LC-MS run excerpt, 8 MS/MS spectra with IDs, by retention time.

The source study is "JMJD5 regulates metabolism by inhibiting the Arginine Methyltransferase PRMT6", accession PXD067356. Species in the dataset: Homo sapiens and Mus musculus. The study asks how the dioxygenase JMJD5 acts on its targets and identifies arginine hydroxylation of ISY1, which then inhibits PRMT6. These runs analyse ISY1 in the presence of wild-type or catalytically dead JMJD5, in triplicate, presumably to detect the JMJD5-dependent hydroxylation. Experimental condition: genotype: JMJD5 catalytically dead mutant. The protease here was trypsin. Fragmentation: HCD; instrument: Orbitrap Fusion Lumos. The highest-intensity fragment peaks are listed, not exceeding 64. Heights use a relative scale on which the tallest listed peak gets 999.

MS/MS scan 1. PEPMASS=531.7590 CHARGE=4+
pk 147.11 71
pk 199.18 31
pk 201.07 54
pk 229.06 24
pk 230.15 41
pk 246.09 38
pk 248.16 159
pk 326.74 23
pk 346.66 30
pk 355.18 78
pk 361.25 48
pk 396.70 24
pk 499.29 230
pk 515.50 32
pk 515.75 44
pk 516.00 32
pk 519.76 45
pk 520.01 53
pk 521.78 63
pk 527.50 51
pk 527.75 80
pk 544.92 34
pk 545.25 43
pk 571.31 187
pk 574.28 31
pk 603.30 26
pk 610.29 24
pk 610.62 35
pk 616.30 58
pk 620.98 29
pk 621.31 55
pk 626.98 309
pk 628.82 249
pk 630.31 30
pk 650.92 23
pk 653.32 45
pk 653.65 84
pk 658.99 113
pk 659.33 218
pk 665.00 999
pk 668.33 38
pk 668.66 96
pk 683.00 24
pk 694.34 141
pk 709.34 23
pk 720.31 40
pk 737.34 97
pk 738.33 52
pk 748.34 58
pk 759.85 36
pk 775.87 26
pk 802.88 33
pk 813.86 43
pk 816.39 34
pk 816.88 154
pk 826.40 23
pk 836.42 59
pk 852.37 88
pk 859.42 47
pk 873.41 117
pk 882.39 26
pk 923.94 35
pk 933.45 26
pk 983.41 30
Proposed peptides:
- MNARTYMDVMREQHLTK (near certain, 99%)
Formula: C88H146N28O27S3; Calculated monoisotopic mass: 2123.0074 Da; Backbone bonds with an ion: 13 of 16
Ions assigned: y1 +K (147.11); y2 +T (248.16); y3 +L (361.25); y8(2+) (521.78); y9(2+) +V (571.31); y10(2+) +D (628.82); y11(2+) +M (694.34); y12(2+) +Y (775.87); y13(2+) +T (826.40); y14(3+) +R (603.30); y15(3+) +A (626.98); y16(3+) +N (665.00); b2 +MN (246.09); b5 +ART (574.28); b6 +Y (737.34); b8 +MD (983.41); b13(2+) (813.86); b14(2+) +H (882.39); y2-H2O (230.15); b2-NH3 (229.06); b6-NH3 (720.31); a6 (709.34); parent-NH3(4+) (527.50); int. MREQ (545.25); parent-NH3(4+)+i (527.75)

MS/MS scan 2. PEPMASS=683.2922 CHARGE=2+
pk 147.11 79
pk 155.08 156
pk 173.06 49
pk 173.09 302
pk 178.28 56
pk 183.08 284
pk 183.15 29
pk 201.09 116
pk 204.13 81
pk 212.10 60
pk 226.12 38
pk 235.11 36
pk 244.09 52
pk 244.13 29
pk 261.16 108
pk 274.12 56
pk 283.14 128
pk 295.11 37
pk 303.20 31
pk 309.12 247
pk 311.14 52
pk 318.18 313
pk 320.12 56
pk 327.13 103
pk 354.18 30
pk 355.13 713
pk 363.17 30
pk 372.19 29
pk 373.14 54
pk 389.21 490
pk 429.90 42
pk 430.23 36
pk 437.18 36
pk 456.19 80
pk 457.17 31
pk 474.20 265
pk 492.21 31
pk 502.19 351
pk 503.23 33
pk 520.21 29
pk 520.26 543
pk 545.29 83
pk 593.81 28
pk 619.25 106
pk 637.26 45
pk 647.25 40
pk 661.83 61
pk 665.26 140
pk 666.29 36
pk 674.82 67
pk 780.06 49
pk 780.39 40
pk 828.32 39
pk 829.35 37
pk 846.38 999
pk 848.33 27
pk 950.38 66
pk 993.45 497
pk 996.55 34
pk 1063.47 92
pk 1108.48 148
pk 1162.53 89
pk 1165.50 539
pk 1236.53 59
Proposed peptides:
- EAGDFYYMAGNK (near certain, 99%)
Formula: C61H84N14O20S; Calculated monoisotopic mass: 1364.5707 Da; Backbone bonds with an ion: 10 of 11
Ions assigned: y1 +K (147.11); y2 +N (261.16); y3 +G (318.18); y4 +A (389.21); y5 +M (520.26); y7 +YY (846.38); y8 +F (993.45); y9 +D (1108.48); y10 +G (1165.50); y11 +A (1236.53); b2 +EA (201.09); b4 +GD (373.14); b5 +F (520.21); y2-NH3 (244.13); y4-NH3 (372.19); y5-NH3 (503.23); y6-NH3 (666.29); y7-NH3 (829.35); b2-H2O (183.08); b4-H2O (355.13); b5-H2O (502.19); b6-H2O (665.26); b7-H2O (828.32); a2 (173.09); a5 (492.21); int. GD (173.06); int. AGD (244.09); int. FY-CO (283.14); int. YM (295.11); int. FY (311.14); int. GDF (320.12); int. YY (327.13); int. FYY (474.20)

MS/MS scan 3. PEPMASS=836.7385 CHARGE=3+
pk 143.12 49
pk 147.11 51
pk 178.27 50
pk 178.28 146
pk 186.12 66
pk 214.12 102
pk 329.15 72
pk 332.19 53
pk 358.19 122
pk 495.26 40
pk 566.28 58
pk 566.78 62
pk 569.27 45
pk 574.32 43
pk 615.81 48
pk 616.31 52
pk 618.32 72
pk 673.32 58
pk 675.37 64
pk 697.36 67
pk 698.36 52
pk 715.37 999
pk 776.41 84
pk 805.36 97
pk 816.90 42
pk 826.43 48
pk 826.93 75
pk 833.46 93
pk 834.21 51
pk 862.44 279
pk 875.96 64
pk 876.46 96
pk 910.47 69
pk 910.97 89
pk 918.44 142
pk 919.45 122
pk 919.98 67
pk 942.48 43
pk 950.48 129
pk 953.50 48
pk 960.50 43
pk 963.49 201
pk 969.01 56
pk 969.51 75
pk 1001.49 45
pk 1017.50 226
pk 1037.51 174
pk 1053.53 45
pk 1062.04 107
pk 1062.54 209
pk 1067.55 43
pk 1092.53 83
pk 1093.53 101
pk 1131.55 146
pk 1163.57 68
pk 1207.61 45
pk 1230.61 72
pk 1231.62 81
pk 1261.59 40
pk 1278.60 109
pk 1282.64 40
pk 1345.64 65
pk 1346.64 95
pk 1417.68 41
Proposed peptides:
- GLSM[Oxidation]DRELVNVDAETFPGTQGQK (near certain, 99%)
Formula: C105H170N30O39S; Calculated monoisotopic mass: 2507.1962 Da; Backbone bonds with an ion: 13 of 22; Taxon: Homo sapiens
Ions assigned: y1 +K (147.11); y3 +GQ (332.19); y6 +GTQ (618.32); y7 +P (715.37); y7(2+) (358.19); y8 +F (862.44); y9 +T (963.49); y10 +E (1092.53); y11 +A (1163.57); y12 +D (1278.60); b7 (805.36); b8 +L (918.44); b9 +V (1017.50); b10 +N (1131.55); b10(2+) (566.28); b11 +V (1230.61); b11(2+) (615.81); b12 +D (1345.64); b12(2+) (673.32); y7-H2O (697.36); b9-CH4SO (953.50); b10-CH4SO (1067.55); a2 (143.12); int. VN-CO (186.12); int. VN (214.12); int. NVD (329.15); int. PGTQGQ (569.27); b10(2+)+i (566.78); b11(2+)+i (616.31); y10+i (1093.53); b11+i (1231.62); b12+i (1346.64)

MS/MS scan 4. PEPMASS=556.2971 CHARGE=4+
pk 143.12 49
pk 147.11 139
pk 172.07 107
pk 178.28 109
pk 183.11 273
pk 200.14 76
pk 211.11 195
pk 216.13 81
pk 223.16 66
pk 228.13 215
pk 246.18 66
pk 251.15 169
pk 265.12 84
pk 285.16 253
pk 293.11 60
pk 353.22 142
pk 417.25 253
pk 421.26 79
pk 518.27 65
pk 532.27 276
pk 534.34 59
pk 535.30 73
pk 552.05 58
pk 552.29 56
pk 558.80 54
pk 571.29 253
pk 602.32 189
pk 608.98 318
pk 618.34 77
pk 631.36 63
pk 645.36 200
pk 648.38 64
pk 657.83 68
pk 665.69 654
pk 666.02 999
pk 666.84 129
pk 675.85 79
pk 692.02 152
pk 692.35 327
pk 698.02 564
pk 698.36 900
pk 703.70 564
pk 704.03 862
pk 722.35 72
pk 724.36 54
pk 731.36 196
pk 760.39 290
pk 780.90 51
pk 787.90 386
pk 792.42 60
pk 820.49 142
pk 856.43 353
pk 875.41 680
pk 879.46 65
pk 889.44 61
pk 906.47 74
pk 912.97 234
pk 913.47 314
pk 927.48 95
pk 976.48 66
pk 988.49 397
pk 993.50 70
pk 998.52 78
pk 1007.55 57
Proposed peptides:
- LNGILHIEESKIDDIDGNVK (near certain, 99%)
Formula: C96H160N26O34; Calculated monoisotopic mass: 2221.1590 Da; Backbone bonds with an ion: 18 of 19; Taxon: Homo sapiens
Ions assigned: y1 +K (147.11); y2 +V (246.18); y4 +GN (417.25); y5 +D (532.27); y6 +I (645.36); y7 +D (760.39); y8 +D (875.41); y9 +I (988.49); y10(2+) +K (558.80); y11(2+) +S (602.32); y12(2+) +E (666.84); y13(2+) +E (731.36); y14(2+) +I (787.90); y15(2+) +H (856.43); y15(3+) (571.29); y16(2+) +L (912.97); y16(3+) (608.98); y18(3+) +GI (665.69); y19(3+) +N (703.70); b2 +LN (228.13); b3 +G (285.16); b6 +ILH (648.38); y12-H2O(2+) (657.83); y13-H2O(2+) (722.35); b2-NH3 (211.11); b6-NH3 (631.36); b14-NH3(2+) (780.90); a2 (200.14); parent-NH3(4+) (552.05); int. NG (172.07); int. SK (216.13); int. LH-CO (223.16); int. LH (251.15); int. GILH (421.26); parent-NH3(4+)+i (552.29); y18(3+)+i (666.02); y19(3+)+i (704.03); y16(2+)+i (913.47)

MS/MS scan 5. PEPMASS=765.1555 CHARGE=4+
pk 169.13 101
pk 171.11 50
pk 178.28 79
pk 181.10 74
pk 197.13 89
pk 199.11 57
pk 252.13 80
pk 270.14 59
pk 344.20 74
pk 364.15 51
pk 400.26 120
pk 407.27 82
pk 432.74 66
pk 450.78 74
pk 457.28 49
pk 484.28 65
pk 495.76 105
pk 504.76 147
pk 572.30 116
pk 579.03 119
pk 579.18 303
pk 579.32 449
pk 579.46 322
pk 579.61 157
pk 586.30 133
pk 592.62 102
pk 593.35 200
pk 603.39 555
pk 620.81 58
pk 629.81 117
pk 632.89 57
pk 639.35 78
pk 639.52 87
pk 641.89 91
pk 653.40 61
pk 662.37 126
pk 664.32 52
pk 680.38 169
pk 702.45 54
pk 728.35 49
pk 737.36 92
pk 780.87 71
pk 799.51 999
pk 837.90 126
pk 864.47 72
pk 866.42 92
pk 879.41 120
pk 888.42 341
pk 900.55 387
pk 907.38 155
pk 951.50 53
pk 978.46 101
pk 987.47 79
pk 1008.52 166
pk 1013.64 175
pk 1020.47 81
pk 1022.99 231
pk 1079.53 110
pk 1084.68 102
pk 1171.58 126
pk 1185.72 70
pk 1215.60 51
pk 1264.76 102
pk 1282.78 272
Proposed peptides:
- SHRVISPSSGYSSQSNTPTALTPVPVFLK (near certain, 99%)
Formula: C136H217N37O43; Calculated monoisotopic mass: 3056.5931 Da; Backbone bonds with an ion: 19 of 28; Taxon: Homo sapiens
Ions assigned: y3 +FLK (407.27); y5 +PV (603.39); y6 +V (702.45); y7 +P (799.51); y7(2+) (400.26); y8 +T (900.55); y8(2+) (450.78); y9 +L (1013.64); y10 +A (1084.68); y11 +T (1185.72); y12 +P (1282.78); y12(2+) (641.89); b5 (593.35); b6 +S (680.38); b8 +PS (864.47); b8(2+) (432.74); b9 +S (951.50); b10 +G (1008.52); b10(2+) (504.76); b11 +Y (1171.58); b11(2+) (586.30); b12(2+) +S (629.81); b14(2+) +SQ (737.36); b15(2+) +S (780.87); b16(2+) +N (837.90); b17(2+) +T (888.42); b17(3+) (592.62); b19(2+) +PT (987.47); b20(2+) +A (1022.99); b21(2+) +L (1079.53); y12-H2O (1264.76); y12-H2O(2+) (632.89); b6-H2O (662.37); b10-H2O(2+) (495.76); b12-H2O(2+) (620.81); b13-H2O(2+) (664.32); b14-H2O(2+) (728.35); b17-H2O(2+) (879.41); b19-H2O(2+) (978.46); int. PV-CO (169.13); int. TP-CO (171.11); int. TP-H2O (181.10); int. PV (197.13); int. TP (199.11); int. PTA-H2O (252.13); int. PTA (270.14); int. PVF (344.20); int. PVFL (457.28); int. PTALT (484.28); int. PVPVFL (653.40)

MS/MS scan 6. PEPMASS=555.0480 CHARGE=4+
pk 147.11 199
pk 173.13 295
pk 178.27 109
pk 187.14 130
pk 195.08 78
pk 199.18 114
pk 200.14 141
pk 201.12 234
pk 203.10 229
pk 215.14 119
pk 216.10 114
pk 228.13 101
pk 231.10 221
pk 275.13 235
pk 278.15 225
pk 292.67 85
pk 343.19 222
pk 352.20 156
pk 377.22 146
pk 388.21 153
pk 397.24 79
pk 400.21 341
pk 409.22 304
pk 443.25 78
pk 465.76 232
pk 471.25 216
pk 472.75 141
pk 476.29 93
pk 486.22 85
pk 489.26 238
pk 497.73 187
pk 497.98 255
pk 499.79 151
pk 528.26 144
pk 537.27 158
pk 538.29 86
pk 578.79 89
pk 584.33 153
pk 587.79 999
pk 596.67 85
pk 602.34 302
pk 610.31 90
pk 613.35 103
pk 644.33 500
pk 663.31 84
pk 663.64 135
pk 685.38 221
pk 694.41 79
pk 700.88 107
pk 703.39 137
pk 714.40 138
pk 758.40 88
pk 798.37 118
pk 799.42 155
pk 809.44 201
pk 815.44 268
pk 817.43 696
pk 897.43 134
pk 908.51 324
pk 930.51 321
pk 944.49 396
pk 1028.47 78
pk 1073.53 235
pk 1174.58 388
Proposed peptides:
- HHITLTNLITEETTHVVMK (near certain, 99%)
Formula: C97H161N27O30S; Calculated monoisotopic mass: 2216.1623 Da; Backbone bonds with an ion: 17 of 18; Taxon: Homo sapiens
Ions assigned: y1 +K (147.11); y2 +M (278.15); y3 +V (377.22); y4 +V (476.29); y5 +H (613.35); y6 +T (714.40); y7 +T (815.44); y8 +E (944.49); y8(2+) (472.75); y9 +E (1073.53); y9(2+) (537.27); y10 +T (1174.58); y10(2+) (587.79); y11(2+) +I (644.33); y12(2+) +L (700.88); b2 +HH (275.13); b3 +I (388.21); b4 +T (489.26); b5 +L (602.34); b6 +T (703.39); b6(2+) (352.20); b7 +N (817.43); b7(2+) (409.22); b8 +L (930.51); b8(2+) (465.76); y9-H2O(2+) (528.26); y10-H2O(2+) (578.79); b4-H2O (471.25); b5-H2O (584.33); b5-H2O(2+) (292.67); b6-H2O (685.38); b6-H2O(2+) (343.19); b7-H2O (799.42); b7-H2O(2+) (400.21); int. IT-CO (187.14); int. NL-CO (200.14); int. TT (203.10); int. IT (215.14); int. TN (216.10); int. NL (228.13); int. TE (231.10)

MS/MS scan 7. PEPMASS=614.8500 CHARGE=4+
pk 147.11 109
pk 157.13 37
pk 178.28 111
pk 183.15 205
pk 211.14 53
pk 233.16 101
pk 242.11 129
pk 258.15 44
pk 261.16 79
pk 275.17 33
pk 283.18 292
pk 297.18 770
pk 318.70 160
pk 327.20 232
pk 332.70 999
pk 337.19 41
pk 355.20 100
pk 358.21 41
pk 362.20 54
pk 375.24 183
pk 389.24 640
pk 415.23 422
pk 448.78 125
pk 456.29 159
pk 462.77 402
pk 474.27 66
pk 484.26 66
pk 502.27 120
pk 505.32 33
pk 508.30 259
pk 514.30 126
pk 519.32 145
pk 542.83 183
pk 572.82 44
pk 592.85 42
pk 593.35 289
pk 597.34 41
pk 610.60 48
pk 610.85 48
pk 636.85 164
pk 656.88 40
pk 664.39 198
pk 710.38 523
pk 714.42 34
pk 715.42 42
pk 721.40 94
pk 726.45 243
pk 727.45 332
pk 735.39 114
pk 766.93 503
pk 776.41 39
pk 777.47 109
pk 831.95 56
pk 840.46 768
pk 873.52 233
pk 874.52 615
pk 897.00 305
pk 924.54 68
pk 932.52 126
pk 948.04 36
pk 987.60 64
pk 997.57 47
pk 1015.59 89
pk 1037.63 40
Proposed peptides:
- SRVLHALFLFQEPRSIVTSQK (near certain, 99%)
Formula: C112H182N32O30; Calculated monoisotopic mass: 2455.3700 Da; Backbone bonds with an ion: 14 of 20; Taxon: Homo sapiens
Ions assigned: y1 +K (147.11); y2 +Q (275.17); y3 +S (362.20); y9 (1015.59); y9(2+) (508.30); y10(2+) +E (572.82); y11(2+) +Q (636.85); y12(2+) +F (710.38); y13(2+) +L (766.93); y14(2+) +F (840.46); y15(2+) +L (897.00); y16(2+) +A (932.52); b4 (456.29); b5 +H (593.35); b5(2+) (297.18); b6 +A (664.39); b6(2+) (332.70); b7 +L (777.47); b7(2+) (389.24); b8 +F (924.54); b8(2+) (462.77); b9 +L (1037.63); b9(2+) (519.32); b10(2+) +F (592.85); b11(2+) +Q (656.88); b12(2+) +E (721.40); b16(2+) (948.04); b17(2+) +V (997.57); y2-NH3 (258.15); y14-NH3(2+) (831.95); parent-NH3(4+) (610.60); int. LF-CO (233.16); int. LF (261.16); parent-NH3(4+)+i (610.85)

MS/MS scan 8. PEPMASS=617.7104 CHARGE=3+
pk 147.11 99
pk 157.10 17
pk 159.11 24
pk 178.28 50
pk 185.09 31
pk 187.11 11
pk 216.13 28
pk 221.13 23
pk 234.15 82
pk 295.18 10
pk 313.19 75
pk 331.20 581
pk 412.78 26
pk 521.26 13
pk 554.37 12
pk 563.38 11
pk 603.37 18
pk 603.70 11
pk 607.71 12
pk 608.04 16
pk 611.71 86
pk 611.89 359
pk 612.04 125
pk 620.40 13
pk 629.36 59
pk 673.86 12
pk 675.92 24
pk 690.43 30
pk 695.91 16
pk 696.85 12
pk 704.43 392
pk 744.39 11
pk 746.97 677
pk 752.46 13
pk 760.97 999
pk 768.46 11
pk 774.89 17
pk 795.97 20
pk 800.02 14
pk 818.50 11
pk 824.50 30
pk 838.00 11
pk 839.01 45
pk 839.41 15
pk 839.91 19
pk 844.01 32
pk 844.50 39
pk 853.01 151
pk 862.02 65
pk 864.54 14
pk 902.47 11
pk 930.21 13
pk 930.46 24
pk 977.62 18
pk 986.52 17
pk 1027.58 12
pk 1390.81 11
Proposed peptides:
- SVIRVLRGLLDQGIPSK (near certain, 99%)
Formula: C82H147N25O23; Calculated monoisotopic mass: 1850.1102 Da; Backbone bonds with an ion: 9 of 16; Taxon: Homo sapiens
Ions assigned: y1 +K (147.11); y2 +S (234.15); y3 +P (331.20); y6 +QGI (629.36); y7 +D (744.39); y10 +GLL (1027.58); b2 +SV (187.11); b7(2+) (412.78); b10(2+) +GLL (554.37); b11(2+) +D (611.89); b12(2+) +Q (675.92); b13(2+) +G (704.43); b14(2+) +I (760.97); b16(2+) +PS (853.01); y2-H2O (216.13); y3-H2O (313.19); y3-H2O(2+) (157.10); y15-NH3(2+) (824.50); b8-NH3 (864.54); b9-NH3 (977.62); b11-NH3(2+) (603.37); b13-NH3 (1390.81); b13-NH3(2+) (695.91); b14-NH3(2+) (752.46); b16-H2O(2+) (844.01); b16-NH3(2+) (844.50); a2 (159.11); parent-H2O(3+) (611.71); parent-NH3(3+) (612.04); int. PS (185.09)